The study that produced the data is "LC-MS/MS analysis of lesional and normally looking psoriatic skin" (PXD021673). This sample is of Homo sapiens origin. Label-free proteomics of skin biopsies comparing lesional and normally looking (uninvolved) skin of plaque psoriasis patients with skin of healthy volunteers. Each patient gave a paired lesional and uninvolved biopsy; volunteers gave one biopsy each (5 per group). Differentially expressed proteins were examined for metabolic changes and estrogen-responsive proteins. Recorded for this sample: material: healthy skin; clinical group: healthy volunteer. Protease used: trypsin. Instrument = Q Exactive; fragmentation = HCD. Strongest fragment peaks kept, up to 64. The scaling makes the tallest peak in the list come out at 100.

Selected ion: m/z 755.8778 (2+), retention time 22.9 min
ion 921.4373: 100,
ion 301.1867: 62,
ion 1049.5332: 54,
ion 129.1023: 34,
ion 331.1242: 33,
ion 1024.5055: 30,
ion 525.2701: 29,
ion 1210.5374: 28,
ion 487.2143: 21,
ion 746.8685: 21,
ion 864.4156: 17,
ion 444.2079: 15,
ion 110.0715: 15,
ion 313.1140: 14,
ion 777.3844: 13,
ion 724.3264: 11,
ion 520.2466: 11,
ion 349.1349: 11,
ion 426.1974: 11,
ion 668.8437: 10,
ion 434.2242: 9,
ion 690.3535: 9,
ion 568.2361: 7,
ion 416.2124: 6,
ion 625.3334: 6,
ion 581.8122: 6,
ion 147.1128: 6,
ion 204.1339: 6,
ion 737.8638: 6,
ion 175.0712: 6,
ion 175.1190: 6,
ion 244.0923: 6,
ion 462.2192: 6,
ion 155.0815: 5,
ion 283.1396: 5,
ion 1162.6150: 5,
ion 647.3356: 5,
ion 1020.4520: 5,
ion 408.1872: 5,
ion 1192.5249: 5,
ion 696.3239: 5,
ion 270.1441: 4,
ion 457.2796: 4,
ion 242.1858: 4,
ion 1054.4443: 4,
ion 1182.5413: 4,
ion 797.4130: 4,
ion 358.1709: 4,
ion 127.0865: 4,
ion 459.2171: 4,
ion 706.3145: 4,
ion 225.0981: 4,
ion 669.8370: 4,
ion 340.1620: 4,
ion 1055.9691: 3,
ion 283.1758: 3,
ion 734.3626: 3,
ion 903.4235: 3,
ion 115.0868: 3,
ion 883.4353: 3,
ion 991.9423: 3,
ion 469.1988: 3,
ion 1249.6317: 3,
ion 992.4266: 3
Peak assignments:
ion	m/z
y11	921.4373
y12	1049.5332
b4-H2O	331.1242
y12²⁺	525.2701
prec-H2O²⁺	746.8685
y10	864.4156
b5-H2O	444.2079
y9	777.3844
y6	520.2466
b4	349.1349
y15²⁺	668.8437
a5	434.2242
y8	690.3535
y14²⁺	625.3334
y13²⁺	581.8122
b2	175.0712
y1	175.1190
b3-H2O	244.0923
b5	462.2192
y13	1162.6150
b7	647.3356
internal-IK	242.1858
b8	734.3626
y11-H2O	903.4235
Putative peptide: SSSSIKGSSGLGGGSSR [0.99]
Molecular formula: C58H103N21O26 | Precursor error: +1.8 ppm | Intensity explained: 52% | Cleavages seen: 10 of 16 | Protein: Keratin, type I cytoskeletal 17 (KRT17, Q04695) | Residues: 10-26 | Taxon: Homo sapiens | Measured neutral mass: 1509.741 Da | Peptide ends: one end was not made by the enzyme | Stretches of unproven order: G10-L11, G12-S16